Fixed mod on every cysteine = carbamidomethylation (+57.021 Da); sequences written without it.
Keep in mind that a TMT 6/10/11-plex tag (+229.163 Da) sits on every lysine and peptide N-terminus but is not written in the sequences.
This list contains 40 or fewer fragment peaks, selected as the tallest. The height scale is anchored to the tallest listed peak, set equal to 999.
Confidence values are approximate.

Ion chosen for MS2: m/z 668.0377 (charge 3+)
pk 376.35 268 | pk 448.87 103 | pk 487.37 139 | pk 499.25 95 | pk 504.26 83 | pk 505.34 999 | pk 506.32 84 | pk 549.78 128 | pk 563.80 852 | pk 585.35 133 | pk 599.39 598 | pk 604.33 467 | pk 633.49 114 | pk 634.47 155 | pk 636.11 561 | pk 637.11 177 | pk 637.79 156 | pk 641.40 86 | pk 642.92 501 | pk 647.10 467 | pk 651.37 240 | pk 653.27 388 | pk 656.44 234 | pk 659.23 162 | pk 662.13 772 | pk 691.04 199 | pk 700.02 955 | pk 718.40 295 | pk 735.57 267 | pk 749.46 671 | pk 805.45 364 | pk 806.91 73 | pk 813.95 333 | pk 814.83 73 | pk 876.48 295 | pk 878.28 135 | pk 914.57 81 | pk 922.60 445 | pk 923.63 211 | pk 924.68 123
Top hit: RTPGGPTTEASNVQ[Deamidated]K
Probability: 0.98
PTMs: deamidation on Q14; Formula: C79[13C]8H146N22[15N]2O29; Calculated monoisotopic mass: 2001.0897 Da; Precursor error: +0.8 ppm; Bonds covered: 10 of 14; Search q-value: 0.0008; Taxon: Paratrimastix pyriformis; Observed mass: 2001.091 Da; Order not shown by the fragments: R1-G4, P6-T7
Annotation:
505.34	y2
700.02	b12++
563.80	b9++
662.13	precursor-H2O+++
749.46	b13++
599.39	b10++
642.92	b11++
604.33	y3
653.27	y10++
805.45	y5
813.95	b14++
718.40	y4
876.48	y6
376.35	y1
691.04	b12-H2O++
487.37	b2 or y2-H2O
448.87	b7++
499.25	b8++
641.40	b4
506.32	y2 iso1

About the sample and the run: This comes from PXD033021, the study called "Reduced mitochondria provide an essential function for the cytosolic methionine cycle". The sample was sourced from Paratrimastix pyriformis. Conditions of this sample: material: cells; tmt channels: differential centrifugation subcellular fractions (LOPIT). Proteolytic enzyme: trypsin. Instrument = Orbitrap Fusion; fragmentation = CID. Fragment tolerance: 0.5 m/z.